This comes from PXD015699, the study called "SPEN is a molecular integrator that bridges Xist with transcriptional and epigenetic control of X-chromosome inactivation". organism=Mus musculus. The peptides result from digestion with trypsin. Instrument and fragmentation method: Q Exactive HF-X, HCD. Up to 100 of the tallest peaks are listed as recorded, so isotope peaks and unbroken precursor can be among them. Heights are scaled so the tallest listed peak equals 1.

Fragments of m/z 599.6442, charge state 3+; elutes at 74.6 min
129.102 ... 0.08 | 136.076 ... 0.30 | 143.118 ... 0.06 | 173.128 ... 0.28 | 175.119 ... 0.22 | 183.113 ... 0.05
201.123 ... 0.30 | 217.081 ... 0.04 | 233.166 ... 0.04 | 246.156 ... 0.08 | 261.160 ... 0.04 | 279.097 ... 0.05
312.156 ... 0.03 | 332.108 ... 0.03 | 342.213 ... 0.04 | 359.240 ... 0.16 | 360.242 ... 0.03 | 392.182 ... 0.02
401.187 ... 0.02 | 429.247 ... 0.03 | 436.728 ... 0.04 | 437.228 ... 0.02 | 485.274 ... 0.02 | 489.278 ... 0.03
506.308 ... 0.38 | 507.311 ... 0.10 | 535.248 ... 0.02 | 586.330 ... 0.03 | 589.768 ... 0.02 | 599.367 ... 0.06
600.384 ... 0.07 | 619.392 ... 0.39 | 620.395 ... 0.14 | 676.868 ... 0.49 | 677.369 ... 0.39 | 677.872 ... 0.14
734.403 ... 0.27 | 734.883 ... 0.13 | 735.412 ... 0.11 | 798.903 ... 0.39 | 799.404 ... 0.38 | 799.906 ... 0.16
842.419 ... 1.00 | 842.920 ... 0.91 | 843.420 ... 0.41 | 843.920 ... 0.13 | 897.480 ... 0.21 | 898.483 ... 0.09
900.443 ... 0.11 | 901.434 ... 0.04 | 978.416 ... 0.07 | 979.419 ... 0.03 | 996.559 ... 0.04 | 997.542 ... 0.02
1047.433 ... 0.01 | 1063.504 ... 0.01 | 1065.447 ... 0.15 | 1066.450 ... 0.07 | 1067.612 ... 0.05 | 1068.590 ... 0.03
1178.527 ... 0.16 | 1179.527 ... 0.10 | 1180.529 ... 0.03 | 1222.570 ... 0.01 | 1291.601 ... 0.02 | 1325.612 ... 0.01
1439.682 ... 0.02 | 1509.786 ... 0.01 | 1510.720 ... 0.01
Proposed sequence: LSEDERAVYDIFLAR
Confidence in the match: almost certain
Next best: none in contention
Modifications: none; Elemental formula: C80H125N21O26; Monoisotopic mass: 1795.9105 Da; Precursor error: +0.2 ppm; Bond coverage: 11 of 14; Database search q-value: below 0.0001; Source protein: Transcription termination factor 2 (Ttf2, Q5NC05); Residues: 823-837; Species: Mus musculus
Matched peaks:
136.076 → immonium Y
173.128 → a2
175.119 → y1
183.113 → b2-H2O
201.123 → b2
217.081 → internal SE
233.166 → internal IF-CO
246.156 → y2
261.160 → internal IF
279.097 → internal YD
312.156 → b3-H2O
332.108 → internal SED
342.213 → y3-NH3
359.240 → y3
360.242 → y3 M+1
392.182 → b7-H2O 2+
401.187 → b7 2+
489.278 → y4-NH3
506.308 → y4
507.311 → y4 M+1
589.768 → b10 2+
619.392 → y5
620.395 → y5 M+1
676.868 → y11 2+
677.369 → y11 2+ M+1
677.872 → y11 2+ M+2
798.903 → y13 2+
799.404 → y13 2+ M+1
799.906 → y13 2+ M+2
842.419 → y14 2+
842.920 → y14 2+ M+1
843.420 → y14 2+ M+2
843.920 → y14 2+ M+3
897.480 → y7
898.483 → y7 M+1
900.443 → b8
996.559 → y8
1063.504 → b9
1178.527 → b10
1179.527 → b10 M+1
1180.529 → b10 M+2